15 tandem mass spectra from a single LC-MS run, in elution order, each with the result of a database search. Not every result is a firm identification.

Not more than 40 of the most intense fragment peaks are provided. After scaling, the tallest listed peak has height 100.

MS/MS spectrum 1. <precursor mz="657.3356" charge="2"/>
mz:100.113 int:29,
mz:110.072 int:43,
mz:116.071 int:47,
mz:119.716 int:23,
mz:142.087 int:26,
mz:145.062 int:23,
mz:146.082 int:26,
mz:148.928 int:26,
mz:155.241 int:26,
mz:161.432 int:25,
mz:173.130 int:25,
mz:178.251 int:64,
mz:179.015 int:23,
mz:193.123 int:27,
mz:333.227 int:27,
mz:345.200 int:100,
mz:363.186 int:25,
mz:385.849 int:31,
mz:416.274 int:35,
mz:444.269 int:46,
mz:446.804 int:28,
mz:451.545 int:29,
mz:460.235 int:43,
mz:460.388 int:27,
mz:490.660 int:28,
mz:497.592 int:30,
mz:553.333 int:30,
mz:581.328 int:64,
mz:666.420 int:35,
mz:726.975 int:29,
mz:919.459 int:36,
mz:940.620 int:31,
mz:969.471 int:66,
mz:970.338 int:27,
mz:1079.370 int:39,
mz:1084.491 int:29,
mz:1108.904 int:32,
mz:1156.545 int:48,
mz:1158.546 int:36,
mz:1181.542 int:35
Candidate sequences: not identified

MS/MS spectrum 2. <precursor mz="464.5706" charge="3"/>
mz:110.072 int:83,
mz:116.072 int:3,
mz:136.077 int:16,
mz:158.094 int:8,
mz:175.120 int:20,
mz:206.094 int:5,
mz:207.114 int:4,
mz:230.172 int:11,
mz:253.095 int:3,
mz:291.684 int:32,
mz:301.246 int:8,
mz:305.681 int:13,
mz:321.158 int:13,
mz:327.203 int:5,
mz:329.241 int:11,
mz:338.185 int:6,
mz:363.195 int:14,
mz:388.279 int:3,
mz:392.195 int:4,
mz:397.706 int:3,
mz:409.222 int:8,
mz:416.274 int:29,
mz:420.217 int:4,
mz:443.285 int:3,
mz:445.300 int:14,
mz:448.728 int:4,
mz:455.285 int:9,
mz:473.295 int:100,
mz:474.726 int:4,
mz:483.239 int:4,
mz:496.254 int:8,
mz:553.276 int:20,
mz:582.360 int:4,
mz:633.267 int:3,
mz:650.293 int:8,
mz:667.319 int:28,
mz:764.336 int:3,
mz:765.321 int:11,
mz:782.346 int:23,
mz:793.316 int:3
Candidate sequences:
1. [TMT6plex]-VSGHDNGSAYR | 99%
Modifications: a TMT 6/10/11-plex tag on the N-terminus
Calculated monoisotopic mass: 1390.6792 Da
From protein: Prokaryotic membrane lipoprotein lipid attachment site profile (Dhaf_0293, B8G0U2)
Location: 116-126
Fragment assignments: {"imm H": 110.072, "imm Y": 136.077, "y1-NH3+": 158.094, "y1+": 175.120, "cleaved tag": 230.172, "int. HD": 253.095, "a1+": 301.246, "b4++": 305.681, "y2-NH3+": 321.158, "b1+": 329.241, "y2+": 338.185, "b5++": 363.195, "a2+": 388.279, "y3-NH3+": 392.195, "y3+": 409.222, "b2+": 416.274, "b6++": 420.217, "a3+": 445.300, "b7++": 448.728, "b3-H2O+": 455.285, "b3+": 473.295, "b8-H2O++": 483.239, "y4+": 496.254, "y5+": 553.276, "y6-NH3+": 650.293, "y6+": 667.319, "y7-H2O+": 764.336, "y7-NH3+": 765.321, "y7+": 782.346}

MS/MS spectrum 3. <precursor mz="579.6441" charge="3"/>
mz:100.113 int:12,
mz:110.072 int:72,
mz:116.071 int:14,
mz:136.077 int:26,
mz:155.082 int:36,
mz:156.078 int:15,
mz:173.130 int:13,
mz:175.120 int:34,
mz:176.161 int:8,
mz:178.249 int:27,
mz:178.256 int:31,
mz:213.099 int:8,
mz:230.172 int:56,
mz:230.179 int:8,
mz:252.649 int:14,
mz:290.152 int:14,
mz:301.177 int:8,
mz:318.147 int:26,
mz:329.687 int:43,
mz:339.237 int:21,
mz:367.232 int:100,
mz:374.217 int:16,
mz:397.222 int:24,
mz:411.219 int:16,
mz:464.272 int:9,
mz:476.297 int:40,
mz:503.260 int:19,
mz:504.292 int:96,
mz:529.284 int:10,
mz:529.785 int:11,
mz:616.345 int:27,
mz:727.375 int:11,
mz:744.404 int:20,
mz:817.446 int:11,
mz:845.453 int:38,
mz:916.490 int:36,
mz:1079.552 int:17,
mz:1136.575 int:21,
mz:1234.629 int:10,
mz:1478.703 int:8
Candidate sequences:
1. [TMT6plex]-HHPGYATQLEQAR | 99%
Modifications: a TMT 6/10/11-plex tag on the N-terminus
Calculated monoisotopic mass: 1735.8957 Da
From protein: Cystathionine gamma-synthase (Dhaf_1383, B8G2C1)
Location: 278-290
Fragment assignments: {"imm H": 110.072, "imm Y": 136.077, "int. PG": 155.082, "y1+": 175.120, "cleaved tag": 230.172, "b2++": 252.649, "b3++": 301.177, "int. PGY": 318.147, "b4++": 329.687, "a1+": 339.237, "b1+": 367.232, "y3+": 374.217, "b5++": 411.219, "a2+": 476.297, "y4+": 503.260, "b2+": 504.292, "y5+": 616.345, "y6-NH3+": 727.375, "y6+": 744.404, "y7+": 845.453, "y8+": 916.490, "y9+": 1079.552, "y10+": 1136.575}

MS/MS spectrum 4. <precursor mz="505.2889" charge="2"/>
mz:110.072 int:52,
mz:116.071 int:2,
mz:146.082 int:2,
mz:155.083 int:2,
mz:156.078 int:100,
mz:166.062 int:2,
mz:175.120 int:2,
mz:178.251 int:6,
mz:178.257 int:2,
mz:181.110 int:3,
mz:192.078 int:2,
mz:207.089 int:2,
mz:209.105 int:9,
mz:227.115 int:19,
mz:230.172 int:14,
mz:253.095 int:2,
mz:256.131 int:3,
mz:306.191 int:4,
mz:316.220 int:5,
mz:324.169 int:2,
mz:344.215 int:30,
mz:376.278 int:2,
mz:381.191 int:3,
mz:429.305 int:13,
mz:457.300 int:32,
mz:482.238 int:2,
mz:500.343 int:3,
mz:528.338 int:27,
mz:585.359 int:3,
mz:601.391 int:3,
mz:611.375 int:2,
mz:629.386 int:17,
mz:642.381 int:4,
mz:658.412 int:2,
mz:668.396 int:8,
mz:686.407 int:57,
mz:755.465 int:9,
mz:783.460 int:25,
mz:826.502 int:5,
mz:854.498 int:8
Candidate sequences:
1. [TMT6plex]-GLGSFGSR | 90%
Modifications: a TMT 6/10/11-plex tag on the N-terminus
Calculated monoisotopic mass: 1008.5555 Da
Fragment assignments: {"y1+": 175.120, "cleaved tag": 230.172, "a3+": 429.305, "b3+": 457.300}

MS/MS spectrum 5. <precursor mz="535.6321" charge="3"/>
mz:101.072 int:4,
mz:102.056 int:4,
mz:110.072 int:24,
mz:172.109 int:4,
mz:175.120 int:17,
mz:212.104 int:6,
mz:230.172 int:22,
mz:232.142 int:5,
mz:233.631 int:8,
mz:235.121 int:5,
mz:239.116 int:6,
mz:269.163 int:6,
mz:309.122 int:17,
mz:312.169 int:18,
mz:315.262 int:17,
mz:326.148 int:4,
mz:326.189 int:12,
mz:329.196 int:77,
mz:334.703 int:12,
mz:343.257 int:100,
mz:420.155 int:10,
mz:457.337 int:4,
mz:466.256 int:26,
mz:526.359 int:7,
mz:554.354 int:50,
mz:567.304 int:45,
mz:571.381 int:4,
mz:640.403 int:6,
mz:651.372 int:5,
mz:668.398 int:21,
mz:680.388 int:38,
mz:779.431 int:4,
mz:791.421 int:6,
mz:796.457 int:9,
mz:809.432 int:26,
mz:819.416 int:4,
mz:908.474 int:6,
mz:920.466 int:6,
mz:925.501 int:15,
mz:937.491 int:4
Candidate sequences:
1. [TMT6plex]-LPNNQELTHPGR | 99%
Modifications: a TMT 6/10/11-plex tag on the N-terminus
Calculated monoisotopic mass: 1603.8633 Da
From protein: Phenylalanine--tRNA ligase beta subunit (pheT, B8G0L9)
Location: 642-653
Fragment assignments: {"imm Q": 101.072, "imm E": 102.056, "imm H": 110.072, "y1+": 175.120, "int. PN": 212.104, "cleaved tag": 230.172, "y2+": 232.142, "y4++": 233.631, "int. HP": 235.121, "int. TH": 239.116, "y3-NH3+": 312.169, "a1+": 315.262, "int. PNN": 326.148, "y3+": 329.196, "b1+": 343.257, "y4+": 466.256, "a3+": 526.359, "b3+": 554.354, "y5+": 567.304, "a4+": 640.403, "b4-NH3+": 651.372, "b4+": 668.398, "y6+": 680.388, "b5-NH3+": 779.431, "y7-H2O+": 791.421, "b5+": 796.457, "y7+": 809.432, "b6-NH3+": 908.474, "y8-NH3+": 920.466, "b6+": 925.501, "y8+": 937.491}

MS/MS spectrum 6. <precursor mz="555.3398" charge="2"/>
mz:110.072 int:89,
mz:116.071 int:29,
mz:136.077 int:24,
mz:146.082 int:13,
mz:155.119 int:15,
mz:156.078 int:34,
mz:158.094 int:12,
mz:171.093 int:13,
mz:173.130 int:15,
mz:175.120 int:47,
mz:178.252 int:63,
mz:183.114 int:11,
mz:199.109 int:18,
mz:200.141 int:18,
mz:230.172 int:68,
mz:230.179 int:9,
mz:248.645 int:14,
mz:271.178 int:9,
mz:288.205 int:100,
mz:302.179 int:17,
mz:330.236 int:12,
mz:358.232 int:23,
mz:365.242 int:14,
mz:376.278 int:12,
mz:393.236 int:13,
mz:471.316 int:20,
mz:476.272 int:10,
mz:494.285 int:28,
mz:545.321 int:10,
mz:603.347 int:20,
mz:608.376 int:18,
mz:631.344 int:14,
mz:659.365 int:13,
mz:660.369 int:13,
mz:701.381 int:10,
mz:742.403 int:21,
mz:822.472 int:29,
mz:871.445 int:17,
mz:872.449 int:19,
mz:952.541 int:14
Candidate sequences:
1. [TMT6plex]-QLHVDLR | 95%
Modifications: a TMT 6/10/11-plex tag on the N-terminus
Calculated monoisotopic mass: 1108.6556 Da
From protein: Altronate dehydratase (Dhaf_3275, B8G2E3)
Location: 221-227
Fragment assignments: {"imm H": 110.072, "y1-NH3+": 158.094, "y1+": 175.120, "cleaved tag": 230.172, "y2-NH3+": 271.178, "y2+": 288.205, "a1+": 330.236, "b1+": 358.232, "b2+": 471.316, "b3+": 608.376, "b5+": 822.472}

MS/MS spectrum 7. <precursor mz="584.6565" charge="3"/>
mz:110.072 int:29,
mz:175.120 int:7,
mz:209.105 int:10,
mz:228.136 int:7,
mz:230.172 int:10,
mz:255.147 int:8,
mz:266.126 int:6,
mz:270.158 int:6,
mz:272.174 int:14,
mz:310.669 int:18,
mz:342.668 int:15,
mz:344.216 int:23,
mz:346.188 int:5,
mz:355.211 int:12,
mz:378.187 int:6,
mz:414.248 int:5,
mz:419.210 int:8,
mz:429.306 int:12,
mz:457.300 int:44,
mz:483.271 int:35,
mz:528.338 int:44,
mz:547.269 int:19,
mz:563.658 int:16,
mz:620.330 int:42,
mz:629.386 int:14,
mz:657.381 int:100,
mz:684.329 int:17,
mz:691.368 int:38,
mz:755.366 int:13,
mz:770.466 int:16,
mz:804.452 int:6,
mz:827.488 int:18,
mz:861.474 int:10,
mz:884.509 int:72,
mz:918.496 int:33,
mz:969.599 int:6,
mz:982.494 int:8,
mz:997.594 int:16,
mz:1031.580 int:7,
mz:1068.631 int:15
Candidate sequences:
1. [TMT6plex]-NIAELGGLAHQM[Oxidation]PR | 99%
Modifications: a TMT 6/10/11-plex tag on the N-terminus and oxidation on M12
Calculated monoisotopic mass: 1750.9351 Da
From protein: Proton-translocating NADH-quinone oxidoreductase, chain M (Dhaf_3742, B8FRJ8)
Location: 377-390
Fragment assignments: {"imm H": 110.072, "y1+": 175.120, "int. AH": 209.105, "int. LGG": 228.136, "cleaved tag": 230.172, "y2-NH3+": 255.147, "int. HQ": 266.126, "y2+": 272.174, "y5-CH4SO++": 310.669, "y5++": 342.668, "b1+": 344.216, "y6-CH4SO++": 346.188, "y3-CH4SO+": 355.211, "y6++": 378.187, "y3+": 419.210, "a2+": 429.306, "b2+": 457.300, "y4-CH4SO+": 483.271, "b3+": 528.338, "y4+": 547.269, "y5-CH4SO+": 620.330, "a4+": 629.386, "b4+": 657.381, "y5+": 684.329, "y6-CH4SO+": 691.368, "y6+": 755.366, "b5+": 770.466, "y7-CH4SO+": 804.452, "b6+": 827.488, "y8-CH4SO+": 861.474, "b7+": 884.509, "y9-CH4SO+": 918.496, "a8+": 969.599, "y9+": 982.494, "b8+": 997.594, "y10-CH4SO+": 1031.580, "b9+": 1068.631}

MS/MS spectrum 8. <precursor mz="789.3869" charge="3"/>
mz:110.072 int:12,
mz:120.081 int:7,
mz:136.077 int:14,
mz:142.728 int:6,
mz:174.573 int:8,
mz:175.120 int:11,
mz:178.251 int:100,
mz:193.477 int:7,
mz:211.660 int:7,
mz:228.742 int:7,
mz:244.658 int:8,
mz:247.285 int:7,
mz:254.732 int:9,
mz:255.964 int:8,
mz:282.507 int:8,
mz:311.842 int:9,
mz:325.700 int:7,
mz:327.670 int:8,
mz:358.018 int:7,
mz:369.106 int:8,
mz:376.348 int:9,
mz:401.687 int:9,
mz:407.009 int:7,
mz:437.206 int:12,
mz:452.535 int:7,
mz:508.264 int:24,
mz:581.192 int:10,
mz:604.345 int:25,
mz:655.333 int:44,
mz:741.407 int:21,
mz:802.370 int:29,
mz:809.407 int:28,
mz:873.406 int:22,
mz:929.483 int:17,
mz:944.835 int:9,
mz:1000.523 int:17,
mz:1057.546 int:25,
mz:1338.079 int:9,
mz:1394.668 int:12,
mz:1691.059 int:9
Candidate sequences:
1. [TMT6plex]-YDFM[Oxidation]AVSSYGASTHSSGVVR | 99%
Modifications: a TMT 6/10/11-plex tag on the N-terminus and oxidation on M4
Calculated monoisotopic mass: 2365.1212 Da
From protein: Hypoxanthine phosphoribosyltransferase (Dhaf_1437, B8FNW6)
Location: 61-80
Fragment assignments: {"imm H": 110.072, "imm F": 120.081, "imm Y": 136.077, "y1+": 175.120, "int. VSSY": 437.206, "b2+": 508.264, "y6+": 604.345, "b3+": 655.333, "y7+": 741.407, "b4+": 802.370, "b5-CH4SO+": 809.407, "b5+": 873.406, "y9+": 929.483, "y10+": 1000.523, "y11+": 1057.546, "y14+": 1394.668}

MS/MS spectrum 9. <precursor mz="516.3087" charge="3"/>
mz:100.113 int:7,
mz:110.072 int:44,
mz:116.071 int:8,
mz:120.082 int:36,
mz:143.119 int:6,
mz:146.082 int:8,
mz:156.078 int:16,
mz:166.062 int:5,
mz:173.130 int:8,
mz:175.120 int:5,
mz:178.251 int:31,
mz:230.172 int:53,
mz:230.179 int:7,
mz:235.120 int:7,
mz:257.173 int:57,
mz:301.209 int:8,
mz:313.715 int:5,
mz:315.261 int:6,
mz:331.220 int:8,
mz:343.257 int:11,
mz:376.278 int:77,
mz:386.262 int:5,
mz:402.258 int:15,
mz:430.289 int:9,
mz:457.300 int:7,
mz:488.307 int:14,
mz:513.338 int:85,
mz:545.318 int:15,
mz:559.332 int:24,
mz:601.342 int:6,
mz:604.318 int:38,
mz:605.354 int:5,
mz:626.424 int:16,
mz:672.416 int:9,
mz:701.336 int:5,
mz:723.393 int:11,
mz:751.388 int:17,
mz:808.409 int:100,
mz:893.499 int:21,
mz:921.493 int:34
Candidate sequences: not identified

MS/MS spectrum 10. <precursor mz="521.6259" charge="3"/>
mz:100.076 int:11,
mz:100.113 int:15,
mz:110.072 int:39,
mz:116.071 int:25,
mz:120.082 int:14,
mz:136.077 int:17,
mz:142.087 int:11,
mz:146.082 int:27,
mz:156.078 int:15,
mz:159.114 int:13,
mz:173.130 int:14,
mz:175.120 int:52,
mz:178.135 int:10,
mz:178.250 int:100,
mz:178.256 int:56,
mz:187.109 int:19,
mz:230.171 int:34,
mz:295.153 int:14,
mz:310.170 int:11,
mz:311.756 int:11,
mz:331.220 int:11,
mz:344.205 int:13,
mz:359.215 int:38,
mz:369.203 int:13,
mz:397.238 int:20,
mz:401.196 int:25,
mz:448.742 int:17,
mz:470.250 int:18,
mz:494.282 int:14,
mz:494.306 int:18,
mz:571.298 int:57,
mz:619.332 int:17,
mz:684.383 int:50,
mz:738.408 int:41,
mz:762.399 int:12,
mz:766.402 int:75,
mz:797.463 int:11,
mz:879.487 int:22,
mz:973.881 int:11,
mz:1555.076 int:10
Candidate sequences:
1. [TMT6plex]-EYPFILTTGHR | 99%
Modifications: a TMT 6/10/11-plex tag on the N-terminus
Calculated monoisotopic mass: 1561.8456 Da
From protein: Molybdopterin oxidoreductase (Dhaf_2511, B8FUC5)
Location: 622-632
Fragment assignments: {"imm H": 110.072, "imm F": 120.082, "imm Y": 136.077, "y1+": 175.120, "cleaved tag": 230.171, "y2-NH3+": 295.153, "a1+": 331.220, "b1+": 359.215, "y3+": 369.203, "y4+": 470.250, "a2+": 494.282, "y5+": 571.298, "b3+": 619.332, "y6+": 684.383, "a4+": 738.408, "b4+": 766.402, "y7+": 797.463, "b5+": 879.487}

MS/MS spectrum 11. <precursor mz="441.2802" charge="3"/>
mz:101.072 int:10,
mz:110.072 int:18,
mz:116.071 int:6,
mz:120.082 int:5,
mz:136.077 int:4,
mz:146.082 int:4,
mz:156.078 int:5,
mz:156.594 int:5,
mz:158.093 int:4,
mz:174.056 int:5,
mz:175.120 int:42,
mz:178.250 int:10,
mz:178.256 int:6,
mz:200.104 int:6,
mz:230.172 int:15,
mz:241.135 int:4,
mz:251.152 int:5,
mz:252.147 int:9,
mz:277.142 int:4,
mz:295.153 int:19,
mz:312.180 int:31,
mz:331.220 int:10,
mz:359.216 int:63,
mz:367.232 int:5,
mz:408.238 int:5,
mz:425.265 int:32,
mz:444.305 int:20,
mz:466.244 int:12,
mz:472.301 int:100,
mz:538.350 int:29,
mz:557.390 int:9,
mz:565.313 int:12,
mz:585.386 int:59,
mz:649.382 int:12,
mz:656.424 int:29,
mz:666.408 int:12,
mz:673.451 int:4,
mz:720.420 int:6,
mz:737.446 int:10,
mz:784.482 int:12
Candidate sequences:
1. [TMT6plex]-ELIAQLIHR | 99%
Modifications: a TMT 6/10/11-plex tag on the N-terminus
Calculated monoisotopic mass: 1320.8081 Da
From protein: HTH-type transcriptional regulatory protein TyrR (Dhaf_4639, B8FXN8)
Location: 301-309
Fragment assignments: {"imm Q": 101.072, "imm H": 110.072, "y2++": 156.594, "y1-NH3+": 158.093, "y1+": 175.120, "int. AQ": 200.104, "cleaved tag": 230.172, "int. IH": 251.152, "y2-NH3+": 295.153, "y2+": 312.180, "a1+": 331.220, "b1+": 359.216, "y3-NH3+": 408.238, "y3+": 425.265, "a2+": 444.305, "b2+": 472.301, "y4+": 538.350, "a3+": 557.390, "b3+": 585.386, "y5-NH3+": 649.382, "b4+": 656.424, "y5+": 666.408, "y6-NH3+": 720.420, "y6+": 737.446, "b5+": 784.482}

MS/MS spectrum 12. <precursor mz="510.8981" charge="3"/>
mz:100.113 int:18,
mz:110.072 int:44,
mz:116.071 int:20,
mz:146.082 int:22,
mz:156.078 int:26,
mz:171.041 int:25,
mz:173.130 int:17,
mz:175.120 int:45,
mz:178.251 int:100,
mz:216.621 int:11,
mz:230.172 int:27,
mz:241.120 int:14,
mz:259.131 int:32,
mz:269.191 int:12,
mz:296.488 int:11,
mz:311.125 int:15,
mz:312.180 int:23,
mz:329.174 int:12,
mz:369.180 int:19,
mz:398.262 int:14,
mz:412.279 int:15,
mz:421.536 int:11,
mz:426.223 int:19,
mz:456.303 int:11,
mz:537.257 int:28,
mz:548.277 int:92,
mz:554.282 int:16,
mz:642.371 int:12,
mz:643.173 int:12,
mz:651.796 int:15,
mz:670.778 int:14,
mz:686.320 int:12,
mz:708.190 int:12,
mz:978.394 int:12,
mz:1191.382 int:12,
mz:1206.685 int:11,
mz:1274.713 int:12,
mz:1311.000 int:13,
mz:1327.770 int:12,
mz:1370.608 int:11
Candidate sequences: unassigned

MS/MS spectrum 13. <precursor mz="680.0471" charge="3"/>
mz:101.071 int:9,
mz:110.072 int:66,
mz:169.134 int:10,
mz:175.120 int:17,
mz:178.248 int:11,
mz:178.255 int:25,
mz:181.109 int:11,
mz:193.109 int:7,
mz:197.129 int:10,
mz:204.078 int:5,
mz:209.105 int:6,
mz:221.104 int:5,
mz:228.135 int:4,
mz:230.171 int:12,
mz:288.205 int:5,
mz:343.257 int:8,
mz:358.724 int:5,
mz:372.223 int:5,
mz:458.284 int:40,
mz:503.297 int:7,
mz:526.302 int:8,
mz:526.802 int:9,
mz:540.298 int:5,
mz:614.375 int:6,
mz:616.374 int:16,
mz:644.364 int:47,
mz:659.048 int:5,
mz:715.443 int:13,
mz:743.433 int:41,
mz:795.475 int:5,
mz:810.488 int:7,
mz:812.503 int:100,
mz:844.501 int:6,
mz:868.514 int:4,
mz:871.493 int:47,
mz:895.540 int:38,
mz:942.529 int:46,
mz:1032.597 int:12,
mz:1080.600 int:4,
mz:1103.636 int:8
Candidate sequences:
1. [TMT6plex]-IDWVQAHM[Oxidation]PVLNTLR | 99%
Modifications: a TMT 6/10/11-plex tag on the N-terminus and oxidation on M8
Calculated monoisotopic mass: 2037.1033 Da
From protein: Adenosylhomocysteinase (ahcY, B8G010)
Location: 30-44
Fragment assignments: {"imm Q": 101.071, "imm H": 110.072, "int. PV-CO": 169.134, "y1+": 175.120, "int. AH-CO": 181.109, "int. PV": 197.129, "int. AH": 209.105, "int. VQ": 228.135, "cleaved tag": 230.171, "y2+": 288.205, "b1+": 343.257, "y3-NH3+": 372.223, "b2+": 458.284, "y4+": 503.297, "b7++": 540.298, "b3+": 644.364, "a4+": 715.443, "b4+": 743.433, "y7-NH3+": 795.475, "y7+": 812.503, "b5+": 871.493, "y8-CH4SO+": 895.540, "b6+": 942.529, "y9-CH4SO+": 1032.597, "y10-CH4SO+": 1103.636}

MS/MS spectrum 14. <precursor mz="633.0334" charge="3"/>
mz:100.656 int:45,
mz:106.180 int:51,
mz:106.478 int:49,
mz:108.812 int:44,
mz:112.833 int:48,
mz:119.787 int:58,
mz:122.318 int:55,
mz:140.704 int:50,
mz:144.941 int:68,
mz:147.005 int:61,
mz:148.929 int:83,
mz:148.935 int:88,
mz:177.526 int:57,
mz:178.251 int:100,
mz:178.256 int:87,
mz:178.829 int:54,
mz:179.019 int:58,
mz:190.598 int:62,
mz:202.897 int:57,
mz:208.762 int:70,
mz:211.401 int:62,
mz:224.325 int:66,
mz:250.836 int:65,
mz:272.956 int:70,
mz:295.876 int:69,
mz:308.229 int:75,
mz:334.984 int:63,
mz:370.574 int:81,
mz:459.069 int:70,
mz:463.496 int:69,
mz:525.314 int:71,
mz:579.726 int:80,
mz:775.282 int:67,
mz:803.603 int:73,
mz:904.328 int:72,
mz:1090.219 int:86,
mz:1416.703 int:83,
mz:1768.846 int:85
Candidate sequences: unidentified

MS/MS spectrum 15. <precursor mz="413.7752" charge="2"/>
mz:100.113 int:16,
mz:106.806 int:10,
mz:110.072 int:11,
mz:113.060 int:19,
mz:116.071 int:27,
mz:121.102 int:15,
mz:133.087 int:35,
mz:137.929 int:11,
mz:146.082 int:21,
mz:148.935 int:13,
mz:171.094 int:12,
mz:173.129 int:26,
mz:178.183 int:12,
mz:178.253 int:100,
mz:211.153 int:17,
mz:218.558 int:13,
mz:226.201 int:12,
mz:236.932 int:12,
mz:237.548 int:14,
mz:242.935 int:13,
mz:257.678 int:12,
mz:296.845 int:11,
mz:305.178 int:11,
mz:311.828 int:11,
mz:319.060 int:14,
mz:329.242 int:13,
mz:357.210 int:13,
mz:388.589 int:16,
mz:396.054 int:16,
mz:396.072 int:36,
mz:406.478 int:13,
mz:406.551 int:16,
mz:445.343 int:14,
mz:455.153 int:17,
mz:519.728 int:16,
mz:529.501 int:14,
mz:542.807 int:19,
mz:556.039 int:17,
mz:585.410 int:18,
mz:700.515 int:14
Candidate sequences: not identified

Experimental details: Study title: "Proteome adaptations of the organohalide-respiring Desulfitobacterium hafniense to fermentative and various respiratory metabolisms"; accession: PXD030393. Sample species: Desulfitobacterium hafniense DCB-2. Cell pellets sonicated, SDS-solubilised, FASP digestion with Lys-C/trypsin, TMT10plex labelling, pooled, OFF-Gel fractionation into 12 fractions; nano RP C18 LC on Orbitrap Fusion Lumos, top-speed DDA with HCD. Experimental condition: strain: DCB-2; material: cells; extract: OFF-Gel peptide fraction; fraction: 10. Cleaved with trypsin. Spectra from Orbitrap Fusion Lumos, fragmentation method HCD.